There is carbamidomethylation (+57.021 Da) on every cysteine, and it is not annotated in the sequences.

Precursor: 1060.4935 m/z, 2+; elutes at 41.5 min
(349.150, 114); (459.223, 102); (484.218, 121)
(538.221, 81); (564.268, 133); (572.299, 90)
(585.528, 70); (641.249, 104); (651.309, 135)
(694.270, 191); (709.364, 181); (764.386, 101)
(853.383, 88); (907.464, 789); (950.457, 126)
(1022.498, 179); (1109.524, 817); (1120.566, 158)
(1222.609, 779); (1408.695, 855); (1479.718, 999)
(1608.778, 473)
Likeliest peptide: FSNYEAWLSDPTHIGPSAQ [firm]
Mods: none
Monoisotopic mass: 2118.9647 Da
Precursor error: +3.7 ppm
Bond coverage: 11 of 18
Stretches of unproven order: F1-N3, P11-T12, G15-Q19
Assigned peaks: y5 (459.223); y6 +I (572.299); y7 +H (709.364); y9 +PT (907.464); y10 +D (1022.498); y11 +S (1109.524); y12 +L (1222.609); y13 +W (1408.695); y14 +A (1479.718); y15 +E (1608.778); b3 +FSN (349.150); b5 +YE (641.249); b6-H2O (694.270)

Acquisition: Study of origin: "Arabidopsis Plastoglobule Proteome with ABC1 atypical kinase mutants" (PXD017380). The origin of the sample is Arabidopsis thaliana. Recorded for this sample: strain: Col-0; time: 2.5 weeks growth; medium: soil, 16 hour photoperiod. Digestion protease: trypsin. Measurements were performed with Q Exactive as the instrument.